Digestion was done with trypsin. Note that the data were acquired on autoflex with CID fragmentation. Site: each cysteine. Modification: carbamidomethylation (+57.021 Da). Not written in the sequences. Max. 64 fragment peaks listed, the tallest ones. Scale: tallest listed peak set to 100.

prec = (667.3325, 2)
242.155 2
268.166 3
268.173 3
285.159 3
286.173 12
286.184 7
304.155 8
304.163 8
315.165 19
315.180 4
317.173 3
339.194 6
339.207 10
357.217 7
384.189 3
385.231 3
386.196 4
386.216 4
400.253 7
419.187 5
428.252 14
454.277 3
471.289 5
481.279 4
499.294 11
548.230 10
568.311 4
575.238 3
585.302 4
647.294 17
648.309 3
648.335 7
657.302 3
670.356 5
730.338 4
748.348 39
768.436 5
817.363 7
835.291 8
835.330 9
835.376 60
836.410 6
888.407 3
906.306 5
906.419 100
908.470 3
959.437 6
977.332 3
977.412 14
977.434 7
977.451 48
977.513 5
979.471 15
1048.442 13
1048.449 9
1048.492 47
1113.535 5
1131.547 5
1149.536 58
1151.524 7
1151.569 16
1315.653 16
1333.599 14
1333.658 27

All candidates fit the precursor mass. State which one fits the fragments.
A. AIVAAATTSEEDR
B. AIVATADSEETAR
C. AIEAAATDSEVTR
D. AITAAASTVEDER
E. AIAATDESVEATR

Option D. For the b and y ions, the match counts are 3 for A, 1 for B, 2 for C, 14 for D and 3 for E.

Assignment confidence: confident, 99%
Peak identities: 304.163 is y2, 419.187 is y3, 548.230 is y4, 647.294 is y5, 748.348 is y6, 835.376 is y7, 906.419 is y8, 977.451 is y9, 1048.492 is y10, 1149.536 is y11, 286.173 is b3, 357.217 is b4, 428.252 is b5, 499.294 is b6, 730.338 is y6-H2O, 817.363 is y7-H2O, 888.407 is y8-H2O, 959.437 is y9-H2O, 1131.547 is y11-H2O, 268.166 is b3-H2O, 339.207 is b4-H2O, 481.279 is b6-H2O, 568.311 is b7-H2O, 768.436 is b9-H2O, 400.253 is a5, 471.289 is a6, 1333.658 is precursor, 315.165 is int(TAAA)